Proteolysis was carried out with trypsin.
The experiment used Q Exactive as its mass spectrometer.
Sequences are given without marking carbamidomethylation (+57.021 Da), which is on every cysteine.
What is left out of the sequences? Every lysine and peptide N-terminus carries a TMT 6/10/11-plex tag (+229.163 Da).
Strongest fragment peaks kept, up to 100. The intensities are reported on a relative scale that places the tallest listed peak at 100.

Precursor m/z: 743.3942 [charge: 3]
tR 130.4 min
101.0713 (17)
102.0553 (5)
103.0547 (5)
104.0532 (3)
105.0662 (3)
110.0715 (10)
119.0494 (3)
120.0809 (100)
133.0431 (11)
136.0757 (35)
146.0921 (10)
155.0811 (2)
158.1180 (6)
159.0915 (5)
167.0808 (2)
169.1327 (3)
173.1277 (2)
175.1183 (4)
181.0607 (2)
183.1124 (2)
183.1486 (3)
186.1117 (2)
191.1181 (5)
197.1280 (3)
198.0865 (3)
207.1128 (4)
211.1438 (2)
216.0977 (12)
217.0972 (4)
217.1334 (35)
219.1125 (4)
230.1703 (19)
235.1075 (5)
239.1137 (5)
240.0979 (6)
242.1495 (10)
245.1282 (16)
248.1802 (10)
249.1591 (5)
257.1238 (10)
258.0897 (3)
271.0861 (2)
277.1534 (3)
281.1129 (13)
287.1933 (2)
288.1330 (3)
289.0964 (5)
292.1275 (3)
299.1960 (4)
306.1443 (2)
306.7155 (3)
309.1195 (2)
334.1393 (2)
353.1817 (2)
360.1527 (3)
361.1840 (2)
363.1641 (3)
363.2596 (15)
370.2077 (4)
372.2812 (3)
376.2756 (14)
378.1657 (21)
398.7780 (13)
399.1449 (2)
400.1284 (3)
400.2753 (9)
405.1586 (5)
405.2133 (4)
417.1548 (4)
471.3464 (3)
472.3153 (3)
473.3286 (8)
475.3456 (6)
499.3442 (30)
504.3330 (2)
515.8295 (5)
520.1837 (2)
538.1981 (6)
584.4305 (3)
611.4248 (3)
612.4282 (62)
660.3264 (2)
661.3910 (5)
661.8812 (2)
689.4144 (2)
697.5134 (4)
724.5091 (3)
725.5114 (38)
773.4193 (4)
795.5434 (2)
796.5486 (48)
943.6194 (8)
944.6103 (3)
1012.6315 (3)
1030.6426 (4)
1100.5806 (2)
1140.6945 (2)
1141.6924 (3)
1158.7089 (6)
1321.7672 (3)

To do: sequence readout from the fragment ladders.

The precursor sits at m/z 743.3942 with charge 3+, so the neutral mass is 2227.161 Da.

y ladder, read from the C-terminal end, beginning with water plus a proton (19.018):
y2 281.1129: +262.0951 = a gap that could be D + F, or M + M
y3 378.1657: +97.0528 = P
y4 538.1981: +160.0324 = C(+57.02)
MH+ minus the last y ion: 1689.97 = residues left unassigned

The b ladder begins at 1.007 (a proton) and is read from the N-terminus:
b1 287.1933: +286.1860 = G with the terminal +229.16
b2 400.2753: +113.0820 = L/I
b3 499.3442: +99.0689 = V
b4 612.4282: +113.0840 = L/I
b5 725.5114: +113.0832 = L/I
b6 796.5486: +71.0372 = A
b7 943.6194: +147.0708 = F
b8 1030.6426: +87.0232 = S
b9 1158.7089: +128.0663 = Q
b10 1321.7672: +163.0583 = Y

From b 1321.7672, y 538.1981 and the neutral mass: 369.21 = residues left unassigned

Sequence with mass gaps: GLVLLAFSQY[369.21]CP[262.0951]. I and L are not distinguished.

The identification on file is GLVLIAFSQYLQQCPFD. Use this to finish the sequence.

Gap 369.21 -> LQQ (369.201)
Gap 262.0951 -> FD (262.095)
Its calculated mass is 2227.155 Da, and the precursor gives 2227.161.

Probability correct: 99%
Peaks accounted for: 281.11 = y2, 378.17 = y3, 538.20 = y4, 287.19 = b1, 400.28 = b2, 499.34 = b3, 612.43 = b4, 725.51 = b5, 796.55 = b6, 943.62 = b7, 1030.64 = b8, 1158.71 = b9, 1321.77 = b10, 360.15 = y3-H2O, 520.18 = y4-H2O, 1012.63 = b8-H2O, 1140.69 = b9-H2O, 372.28 = a2, 471.35 = a3, 584.43 = a4, 697.51 = a5, 191.12 = int(AF-CO), 198.09 = int(SQ-H2O), 207.11 = int(FS-CO), 216.10 = int(SQ), 217.10 = int(FS-H2O), 217.13 = int(PF-CO), 219.11 = int(AF), 235.11 = int(FS), 242.15 = int(LQ), 245.13 = int(PF), 249.16 = int(YL-CO), 257.12 = int(QQ), 258.09 = int(CP), 277.15 = int(YL), 288.13 = int(AFS-H2O), 289.10 = int(QC), 292.13 = int(QY), 306.14 = int(AFS), 363.16 = int(FSQ), 370.21 = int(LQQ), 405.16 = int(CPF), 405.21 = int(QYL), 417.15 = int(QQC), 101.07 = imm Q, 120.08 = imm F, 133.04 = imm C(cam), 136.08 = imm Y, 230.17 = cleaved tag, 1141.69 = b9-H2O M+1